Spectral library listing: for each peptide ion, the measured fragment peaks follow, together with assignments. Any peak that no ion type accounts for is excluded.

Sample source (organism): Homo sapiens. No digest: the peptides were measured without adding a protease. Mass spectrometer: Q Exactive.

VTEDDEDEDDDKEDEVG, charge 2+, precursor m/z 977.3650
173.129	79	a2+
175.108	27	y2+
183.113	100	b2-H2O+
201.124	74	b2+
312.156	38	b3-H2O+
342.094	47	int. EDD-H2O
346.125	46	int. TED
360.104	52	int. EDD
373.172	16	int. DKE
374.120	17	int. EDE
445.194	20	b4+
461.153	34	int. TEDD
475.129	25	int. DDED
488.200	18	int. DDKE
542.210	16	b5-H2O+
560.218	16	b5+
676.318	28	y6+
791.341	31	y7+
906.372	24	y8+
1021.387	19	y9+
1265.461	42	y11+
1624.556	27	y14+
1650.577	19	b14+
ID confidence: very high